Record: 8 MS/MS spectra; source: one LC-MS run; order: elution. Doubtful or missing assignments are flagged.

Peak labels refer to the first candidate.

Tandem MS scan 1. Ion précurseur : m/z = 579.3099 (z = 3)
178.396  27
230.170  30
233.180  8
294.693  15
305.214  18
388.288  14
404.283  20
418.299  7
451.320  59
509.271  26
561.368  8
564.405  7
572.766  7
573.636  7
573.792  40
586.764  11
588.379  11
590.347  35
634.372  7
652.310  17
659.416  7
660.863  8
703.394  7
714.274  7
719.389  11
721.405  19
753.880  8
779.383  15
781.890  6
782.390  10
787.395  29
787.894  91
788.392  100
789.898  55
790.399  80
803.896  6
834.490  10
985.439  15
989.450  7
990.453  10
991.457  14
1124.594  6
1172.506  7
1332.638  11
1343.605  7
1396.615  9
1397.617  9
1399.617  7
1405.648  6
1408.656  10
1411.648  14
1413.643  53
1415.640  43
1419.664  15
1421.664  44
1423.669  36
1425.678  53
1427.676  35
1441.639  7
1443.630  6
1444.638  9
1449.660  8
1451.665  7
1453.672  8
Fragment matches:
y1 +K(+304.21)	451.320
y2 +L	564.405
y6^2	509.271
y7^2 +E	573.792
y9 +AD	1332.638
b1 +(+304.21)-V	404.283
b3 +AD	590.347
b4 +E	719.389
parent-NH3^3	573.636
intact tag	305.214
Peptide call: (+304.21)-VADENGMELK(+304.21) with a sodium ion in place of a proton (+21.982 Da) (unlocalised) (90%)

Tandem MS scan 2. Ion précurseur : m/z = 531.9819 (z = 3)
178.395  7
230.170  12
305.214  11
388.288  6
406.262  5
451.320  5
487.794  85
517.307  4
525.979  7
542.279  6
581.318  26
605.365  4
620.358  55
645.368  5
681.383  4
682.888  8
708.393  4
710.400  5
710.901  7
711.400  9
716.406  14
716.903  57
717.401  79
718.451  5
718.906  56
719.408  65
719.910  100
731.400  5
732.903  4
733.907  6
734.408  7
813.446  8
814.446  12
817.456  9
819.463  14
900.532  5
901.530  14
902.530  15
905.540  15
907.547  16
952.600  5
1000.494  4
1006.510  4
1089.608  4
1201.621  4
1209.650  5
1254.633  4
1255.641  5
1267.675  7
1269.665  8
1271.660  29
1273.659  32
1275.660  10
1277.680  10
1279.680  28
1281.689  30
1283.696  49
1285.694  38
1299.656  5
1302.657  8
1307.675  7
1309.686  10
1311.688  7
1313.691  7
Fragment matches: no assignments
Peptide call: no reliable match

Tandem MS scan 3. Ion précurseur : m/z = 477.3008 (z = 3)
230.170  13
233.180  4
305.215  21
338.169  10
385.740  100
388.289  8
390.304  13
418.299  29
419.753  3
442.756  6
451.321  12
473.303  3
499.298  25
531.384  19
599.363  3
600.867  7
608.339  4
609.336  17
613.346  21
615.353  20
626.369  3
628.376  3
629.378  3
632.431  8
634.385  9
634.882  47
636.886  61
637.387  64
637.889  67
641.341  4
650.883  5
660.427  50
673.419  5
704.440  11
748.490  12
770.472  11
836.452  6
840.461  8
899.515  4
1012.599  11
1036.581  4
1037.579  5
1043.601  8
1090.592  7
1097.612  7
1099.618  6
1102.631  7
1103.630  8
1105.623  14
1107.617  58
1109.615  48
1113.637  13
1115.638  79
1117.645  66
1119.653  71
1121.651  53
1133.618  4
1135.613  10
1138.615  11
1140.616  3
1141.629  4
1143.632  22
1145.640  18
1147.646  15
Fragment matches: no assignments
Peptide call: unknown

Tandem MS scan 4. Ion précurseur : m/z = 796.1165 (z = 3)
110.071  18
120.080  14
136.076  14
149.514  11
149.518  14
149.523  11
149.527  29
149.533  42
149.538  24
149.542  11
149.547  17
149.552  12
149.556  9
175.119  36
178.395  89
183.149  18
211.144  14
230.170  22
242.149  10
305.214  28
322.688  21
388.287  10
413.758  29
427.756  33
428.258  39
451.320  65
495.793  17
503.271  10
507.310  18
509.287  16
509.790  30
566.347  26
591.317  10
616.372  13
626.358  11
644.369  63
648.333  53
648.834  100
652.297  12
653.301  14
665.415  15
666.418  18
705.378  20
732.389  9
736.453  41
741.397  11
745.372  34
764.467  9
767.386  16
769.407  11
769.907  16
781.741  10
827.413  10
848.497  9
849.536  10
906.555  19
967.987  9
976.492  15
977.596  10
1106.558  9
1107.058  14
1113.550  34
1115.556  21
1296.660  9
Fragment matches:
y1 +K(+304.21)	451.320
y2 +D	566.347
y3 +V	665.415
y4 +A	736.453
y5 +I	849.536
y6 +G	906.555
y7 +A	977.596
b2 +(+304.21)-TT	507.310
b3 +H	644.369
b3^2	322.688
b5^2 +PL	427.756
b6^2 +Y	509.287
b8^2 +YD	648.333
b3-H2O	626.358
a3	616.372
internal IAG	242.149
internal PLYYD	652.297
immonium H	110.071
immonium Y	136.076
intact tag	305.214
b5^2 iso1	428.258
b6^2 iso1	509.790
b8^2 iso1	648.834
internal PLYYD iso1	653.301
y3 iso1	666.418
Peptide call: (+304.21)-TTHPLYYDIAGIAVDK(+304.21) isolated at M+1 (99%)
Modified residues: a TMTpro tag on the N-terminus and a TMTpro tag on K16; Formula: C98[13C]14H175N21[15N]4O31

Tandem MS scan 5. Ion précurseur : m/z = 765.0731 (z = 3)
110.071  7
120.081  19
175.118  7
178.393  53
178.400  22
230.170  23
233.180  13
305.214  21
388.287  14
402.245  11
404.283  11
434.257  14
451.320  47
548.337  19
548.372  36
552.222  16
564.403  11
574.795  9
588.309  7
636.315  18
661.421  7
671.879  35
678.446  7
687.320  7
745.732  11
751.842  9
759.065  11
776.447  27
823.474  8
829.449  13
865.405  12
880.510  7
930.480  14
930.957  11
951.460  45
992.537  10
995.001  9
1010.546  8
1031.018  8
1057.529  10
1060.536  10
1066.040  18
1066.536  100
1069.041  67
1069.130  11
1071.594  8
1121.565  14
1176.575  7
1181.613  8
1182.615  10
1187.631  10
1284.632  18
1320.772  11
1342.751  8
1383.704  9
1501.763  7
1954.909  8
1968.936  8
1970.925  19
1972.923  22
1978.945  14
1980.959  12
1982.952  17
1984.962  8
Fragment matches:
y1 +K(+304.21)	451.320
y2 +L	564.403
y3 +N	678.446
y6 +E(+21.98)EL	1071.594
y9 +SAL	1342.751
y9^2	671.879
y12^2 +SID	829.449
y14^2 +SD	930.480
b1 +(+304.21)-E	434.257
b3 +SD	636.315
b6 +SID	951.460
y3-NH3	661.421
parent-H2O^3	759.065
intact tag	305.214
Peptide call: (+304.21)-ESDSIDSALEELNLK(+304.21), carrying a sodium ion in place of a proton (+21.982 Da) at an undetermined site (90%)

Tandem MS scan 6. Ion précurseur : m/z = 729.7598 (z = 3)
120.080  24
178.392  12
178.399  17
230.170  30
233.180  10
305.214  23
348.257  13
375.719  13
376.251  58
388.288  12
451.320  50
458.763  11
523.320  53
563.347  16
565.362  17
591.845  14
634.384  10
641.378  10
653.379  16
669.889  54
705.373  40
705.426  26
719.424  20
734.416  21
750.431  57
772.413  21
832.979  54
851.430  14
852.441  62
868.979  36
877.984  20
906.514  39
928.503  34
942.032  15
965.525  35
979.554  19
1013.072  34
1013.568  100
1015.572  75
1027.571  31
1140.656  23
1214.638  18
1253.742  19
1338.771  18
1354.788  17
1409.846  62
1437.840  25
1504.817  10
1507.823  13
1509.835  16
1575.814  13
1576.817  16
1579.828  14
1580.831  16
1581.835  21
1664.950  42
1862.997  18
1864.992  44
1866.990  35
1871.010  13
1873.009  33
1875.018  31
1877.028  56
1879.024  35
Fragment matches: no assignments
Peptide call: no reliable match

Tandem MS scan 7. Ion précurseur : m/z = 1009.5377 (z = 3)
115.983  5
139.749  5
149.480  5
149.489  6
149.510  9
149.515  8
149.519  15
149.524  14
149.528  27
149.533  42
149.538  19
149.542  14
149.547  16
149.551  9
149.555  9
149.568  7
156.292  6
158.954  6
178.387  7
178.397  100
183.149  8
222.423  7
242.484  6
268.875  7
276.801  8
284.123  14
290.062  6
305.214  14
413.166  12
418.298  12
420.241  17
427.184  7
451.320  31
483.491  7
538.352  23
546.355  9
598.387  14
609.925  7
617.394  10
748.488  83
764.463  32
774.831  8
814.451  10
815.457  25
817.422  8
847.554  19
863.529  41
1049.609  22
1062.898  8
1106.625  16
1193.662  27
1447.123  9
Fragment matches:
y1 +K(+304.21)	451.320
y2 +S	538.352
y4 +PL	748.488
y5 +V	847.554
b1 +(+304.21)-I	418.298
b2 +Q	546.355
b3 +A	617.394
b4 +F	764.463
b5 +V	863.529
b6 +W	1049.609
b7 +G	1106.625
b8 +S	1193.662
internal PAD	284.123
internal PADE	413.166
intact tag	305.214
Peptide call: (+304.21)-IQAFVWGSPADEEEESVVPLSK(+304.21) isolated at M+1 (99%)
Modified residues: a TMTpro tag on the N-terminus and a TMTpro tag on K22; Formula: C125[13C]14H215N27[15N]4O43

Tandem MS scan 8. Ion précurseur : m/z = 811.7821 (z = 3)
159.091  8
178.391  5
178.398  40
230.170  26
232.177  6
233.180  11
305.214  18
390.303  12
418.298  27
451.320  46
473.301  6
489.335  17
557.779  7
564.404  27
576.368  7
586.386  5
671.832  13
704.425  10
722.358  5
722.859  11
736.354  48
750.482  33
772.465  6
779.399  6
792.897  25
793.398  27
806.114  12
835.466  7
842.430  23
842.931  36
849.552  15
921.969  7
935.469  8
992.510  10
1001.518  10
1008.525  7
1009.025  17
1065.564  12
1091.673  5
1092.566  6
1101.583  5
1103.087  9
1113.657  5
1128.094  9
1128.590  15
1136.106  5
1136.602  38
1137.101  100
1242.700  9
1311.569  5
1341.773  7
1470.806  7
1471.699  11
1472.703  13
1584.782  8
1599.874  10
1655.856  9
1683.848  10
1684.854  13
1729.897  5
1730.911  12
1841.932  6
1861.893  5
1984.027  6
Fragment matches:
y1 +K(+304.21)	451.320
y2 +L	564.404
y3 +W	750.482
y4 +V	849.552
y6 +EI	1091.673
y7 +E(+21.98)	1242.700
y8 +V	1341.773
y9 +E	1470.806
y11 +MQ	1729.897
y14^2 +ASQ	1008.525
b1 +(+304.21)-L	418.298
b2 +A	489.335
b3 +S	576.368
b4 +Q	704.425
b5 +M	835.466
b7 +QE	1092.566
b10 +VE(+21.98)E	1471.699
b11 +I	1584.782
b12 +V	1683.848
a1	390.303
a12	1655.856
immonium W	159.091
intact tag	305.214
b10 iso1	1472.703
b12 iso1	1684.854
Peptide call: (+304.21)-LASQMQEVEEIVWLK(+304.21) with a sodium ion in place of a proton (+21.982 Da); the site is not settled (90%)

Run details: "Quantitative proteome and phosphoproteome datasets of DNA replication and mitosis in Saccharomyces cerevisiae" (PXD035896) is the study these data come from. The sample is from Saccharomyces cerevisiae. The study profiles proteome and phosphoproteome changes during S-phase progression and mitotic arrest in budding yeast. Triplicate cultures were synchronized in G1 with alpha factor and released into fresh medium (harvested at 30 and 40 min, early and late S-phase) or into nocodazole (harvested at 90 min, mitotic arrest). Samples were multiplexed with TMT isobaric tags. The sample: strain: W303; material: cells; genotype: wild type; medium: YEPD (yeast extract, peptone, glucose); method: TMT isobaric labelling. For digestion, trypsin was used. Which fragmentation method? HCD.